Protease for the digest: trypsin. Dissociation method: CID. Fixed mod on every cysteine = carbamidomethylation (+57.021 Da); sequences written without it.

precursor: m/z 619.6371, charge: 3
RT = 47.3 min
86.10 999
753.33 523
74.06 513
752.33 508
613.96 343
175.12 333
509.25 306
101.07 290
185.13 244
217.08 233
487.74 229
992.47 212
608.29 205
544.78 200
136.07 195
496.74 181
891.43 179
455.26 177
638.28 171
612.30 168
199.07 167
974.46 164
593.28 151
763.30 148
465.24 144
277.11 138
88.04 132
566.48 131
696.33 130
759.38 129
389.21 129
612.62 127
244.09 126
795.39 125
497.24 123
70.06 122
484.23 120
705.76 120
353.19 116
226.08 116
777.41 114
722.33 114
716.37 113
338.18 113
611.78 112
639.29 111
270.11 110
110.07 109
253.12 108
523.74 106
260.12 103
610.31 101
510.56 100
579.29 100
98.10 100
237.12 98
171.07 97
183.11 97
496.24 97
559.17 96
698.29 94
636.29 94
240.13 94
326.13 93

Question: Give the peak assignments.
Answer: 70.06 (imm. P), 74.06 (imm. T), 86.10 (imm. L/I), 88.04 (imm. D), 101.07 (imm. Q), 110.07 (imm. H), 136.07 (imm. Y), 175.12 (y1), 185.13 (int. LA), 217.08 (int. DT), 226.08 (int. NE-H2O), 244.09 (int. NE), 338.18 (y2), 353.19 (b7 2+), 487.74 (b10-H2O 2+), 496.74 (b10 2+), 509.25 (y4), 544.78 (b11-NH3 2+), 610.31 (b12 2+), 612.30 (int. PQSLAD), 613.96 (prec-NH3 3+), 638.28 (y5), 752.33 (y6), 759.38 (b8-NH3), 891.43 (b9), 974.46 (b10-H2O), 992.47 (b10)

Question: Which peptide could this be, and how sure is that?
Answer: AAHPQSLADTLNEGNYR 99%